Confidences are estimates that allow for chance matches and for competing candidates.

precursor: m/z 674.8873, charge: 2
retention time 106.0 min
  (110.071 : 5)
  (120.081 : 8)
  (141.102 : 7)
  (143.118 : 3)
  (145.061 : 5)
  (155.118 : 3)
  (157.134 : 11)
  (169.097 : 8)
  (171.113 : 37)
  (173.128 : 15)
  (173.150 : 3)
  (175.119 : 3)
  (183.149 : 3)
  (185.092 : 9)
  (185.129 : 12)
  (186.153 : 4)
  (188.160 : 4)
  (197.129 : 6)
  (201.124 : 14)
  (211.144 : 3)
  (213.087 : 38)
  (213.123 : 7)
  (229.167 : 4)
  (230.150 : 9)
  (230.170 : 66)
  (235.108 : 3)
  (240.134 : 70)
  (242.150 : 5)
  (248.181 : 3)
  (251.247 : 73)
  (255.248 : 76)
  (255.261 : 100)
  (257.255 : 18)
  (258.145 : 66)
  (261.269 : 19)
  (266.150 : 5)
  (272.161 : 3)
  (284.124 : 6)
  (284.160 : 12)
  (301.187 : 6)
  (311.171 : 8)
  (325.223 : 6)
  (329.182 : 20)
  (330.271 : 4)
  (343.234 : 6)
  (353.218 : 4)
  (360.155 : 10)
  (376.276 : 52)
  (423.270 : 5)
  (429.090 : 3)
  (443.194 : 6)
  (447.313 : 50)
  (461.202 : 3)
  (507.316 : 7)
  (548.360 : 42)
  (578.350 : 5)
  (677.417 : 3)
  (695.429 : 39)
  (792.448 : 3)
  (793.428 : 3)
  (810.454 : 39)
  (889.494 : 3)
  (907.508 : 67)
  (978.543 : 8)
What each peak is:
  376.28 y1+
  447.31 y2+
  548.36 y3+
  695.43 y4+
  810.45 y5+
  907.51 y6+
  978.54 y7+
  171.11 b2+
  258.15 b3+
  677.42 y4-H2O+
  792.45 y5-H2O+
  793.43 y5-NH3+
  889.49 y6-H2O+
  240.13 b3-H2O+
  353.22 b4-H2O+
  143.12 a2+
  230.15 a3+
  141.10 int. AP-CO
  145.06 int. GS
  157.13 int. LA-CO
  169.10 int. AP
  173.13 int. SL-CO
  185.09 int. PD-CO
  185.13 int. LA
  201.12 int. SL
  213.09 int. PD
  272.16 int. SLA
  284.12 int. APD
  329.18 int. GSLA
  360.16 int. PDF
  461.20 int. PDFT
  120.08 imm F
  230.17 tag ion
Call: IGSLAPDFTAK(tmt)
How sure: confident
Runners-up: none
Modified residues: a TMT 6/10/11-plex tag on K11
Formula: C59[13C]4H102N13[15N]O18
Calculated mass: 1347.7601 Da
Mass error: -0.0 ppm
Backbone bonds with an ion: 9 of 10
Observed mass: 1347.760 Da
Stretches of unproven order: I1-G2

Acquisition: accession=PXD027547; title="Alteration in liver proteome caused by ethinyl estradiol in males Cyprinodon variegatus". The analysed material came from Cyprinodon variegatus. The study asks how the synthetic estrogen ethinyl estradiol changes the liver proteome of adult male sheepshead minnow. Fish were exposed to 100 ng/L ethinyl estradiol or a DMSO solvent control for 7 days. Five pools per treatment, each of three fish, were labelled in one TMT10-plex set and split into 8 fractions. Experimental condition: run type: fraction series; material: liver; sex: male; TMT mix: 5 ethinyl estradiol 100 ng/L pools and 5 solvent control (DMSO) pools; time: 7 days exposure. The digest was prepared with trypsin. Acquisition instrument: LTQ Orbitrap Elite.